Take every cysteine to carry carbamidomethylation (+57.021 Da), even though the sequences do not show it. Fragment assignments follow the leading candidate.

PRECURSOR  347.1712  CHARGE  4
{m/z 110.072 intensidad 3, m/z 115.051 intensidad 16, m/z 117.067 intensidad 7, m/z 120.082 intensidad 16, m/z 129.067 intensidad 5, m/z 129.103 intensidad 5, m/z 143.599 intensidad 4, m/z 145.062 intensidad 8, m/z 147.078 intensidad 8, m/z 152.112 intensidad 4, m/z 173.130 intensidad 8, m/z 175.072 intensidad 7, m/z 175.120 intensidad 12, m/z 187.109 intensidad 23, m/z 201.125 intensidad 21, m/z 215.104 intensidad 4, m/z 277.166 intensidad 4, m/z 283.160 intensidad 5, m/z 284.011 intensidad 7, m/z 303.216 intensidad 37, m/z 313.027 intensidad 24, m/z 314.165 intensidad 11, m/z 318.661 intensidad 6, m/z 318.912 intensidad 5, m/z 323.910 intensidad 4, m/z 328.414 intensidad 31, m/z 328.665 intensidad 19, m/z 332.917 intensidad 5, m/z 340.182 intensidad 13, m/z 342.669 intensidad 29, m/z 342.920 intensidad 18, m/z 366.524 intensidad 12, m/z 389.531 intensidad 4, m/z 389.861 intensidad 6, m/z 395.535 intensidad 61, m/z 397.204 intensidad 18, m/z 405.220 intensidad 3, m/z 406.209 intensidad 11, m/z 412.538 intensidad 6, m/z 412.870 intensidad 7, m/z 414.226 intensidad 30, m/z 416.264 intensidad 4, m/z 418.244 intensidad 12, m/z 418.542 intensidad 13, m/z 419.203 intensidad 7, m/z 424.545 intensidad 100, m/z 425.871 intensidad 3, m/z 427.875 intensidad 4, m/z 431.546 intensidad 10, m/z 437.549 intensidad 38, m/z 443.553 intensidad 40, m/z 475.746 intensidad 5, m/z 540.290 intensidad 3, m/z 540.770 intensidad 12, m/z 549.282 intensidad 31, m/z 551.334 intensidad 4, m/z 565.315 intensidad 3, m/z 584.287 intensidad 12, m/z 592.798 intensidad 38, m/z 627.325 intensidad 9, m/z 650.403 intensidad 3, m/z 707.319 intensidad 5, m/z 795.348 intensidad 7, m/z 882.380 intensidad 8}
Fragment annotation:
- 175.120: y1
- 303.216: y2
- 152.112: y2++
- 418.244: y3
- 565.315: y4
- 283.160: y4++
- 340.182: y5++
- 475.746: y7++
- 549.282: y8++
- 366.524: y8+++
- 592.798: y9++
- 395.535: y9+++
- 424.545: y10+++
- 318.661: y10++++
- 443.553: y11+++
- 332.917: y11++++
- 115.051: b2
- 707.319: b7
- 143.599: y2-NH3++
- 540.770: y8-NH3++
- 584.287: y9-NH3++
- 342.669: p-H2O++++
- 117.067: internal-GS-CO
- 145.062: internal-GS
- 147.078: internal-SS-CO
- 175.072: internal-SS
- 120.082: immonium F
- 318.912: y10++++ isotope
- 342.920: p-H2O++++ isotope
Match: GGSSFRDNFDKR - very strong
Theoretical neutral mass: 1384.6484 Da
Precursor mass error: +5.3 ppm
Intensity explained: 59%
Organism: Homo sapiens
Precursor neutral mass: 1384.656 Da
Order not fixed by the main ion series: R6-D7

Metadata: The specimen is from Homo sapiens. Digestion: trypsin. MS/MS fragmentation: HCD.